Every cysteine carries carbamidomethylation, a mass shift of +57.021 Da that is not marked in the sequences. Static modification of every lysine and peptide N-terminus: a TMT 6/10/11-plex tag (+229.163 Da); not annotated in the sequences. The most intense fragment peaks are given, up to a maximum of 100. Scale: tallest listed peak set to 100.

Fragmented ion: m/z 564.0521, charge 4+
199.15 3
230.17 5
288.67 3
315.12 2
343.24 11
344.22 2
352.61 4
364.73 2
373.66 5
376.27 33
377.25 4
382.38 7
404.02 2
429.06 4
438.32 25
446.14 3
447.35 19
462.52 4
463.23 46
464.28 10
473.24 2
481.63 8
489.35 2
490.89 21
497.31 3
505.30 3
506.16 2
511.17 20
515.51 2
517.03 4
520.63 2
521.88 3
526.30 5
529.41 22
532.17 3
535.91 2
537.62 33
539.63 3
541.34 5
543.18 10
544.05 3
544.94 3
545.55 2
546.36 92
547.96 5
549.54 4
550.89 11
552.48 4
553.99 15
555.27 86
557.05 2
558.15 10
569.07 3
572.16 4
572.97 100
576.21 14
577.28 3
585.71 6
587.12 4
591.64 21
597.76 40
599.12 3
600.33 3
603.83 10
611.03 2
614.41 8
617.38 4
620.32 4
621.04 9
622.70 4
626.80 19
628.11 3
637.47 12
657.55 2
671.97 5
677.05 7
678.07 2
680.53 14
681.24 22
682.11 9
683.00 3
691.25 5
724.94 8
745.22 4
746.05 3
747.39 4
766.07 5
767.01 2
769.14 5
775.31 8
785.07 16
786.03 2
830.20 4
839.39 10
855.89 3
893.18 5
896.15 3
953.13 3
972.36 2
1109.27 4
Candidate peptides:
- VSSSSSESEPELTQLSK (0.99)
PTMs: only the fixed ones; Calculated mass: 2252.1789 Da; Error: +0.2 ppm; Share of listed intensity explained: 49%; Bond coverage: 9 of 16; Protein: Ankyrin-2 (Ank2, Q8C8R3); Observed mass: 2252.179 Da; Residues the ladder does not order: V1-E7, E11-L12
Marked peaks:
376.27 → y1
377.25 → y1 13C
447.35 → b7^2+
463.23 → y2
464.28 → y2 13C
481.63 → b8-H2O^2+
490.89 → b8^2+
546.36 → b9-H2O^2+
555.27 → b9^2+
572.97 → y8^2+
576.21 → y3
577.28 → y3 13C
603.83 → b10^2+
637.47 → y9^2+
681.24 → y10^2+
724.94 → b12^2+
775.31 → b13^2+
839.39 → b14^2+

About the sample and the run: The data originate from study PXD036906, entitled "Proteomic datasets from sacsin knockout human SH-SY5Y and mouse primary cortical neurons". Sample organism: Mus musculus. Enzymatic digestion was performed using trypsin. Fragmentation was carried out by CID. MS2 resolution: low (0.5 m/z tolerance).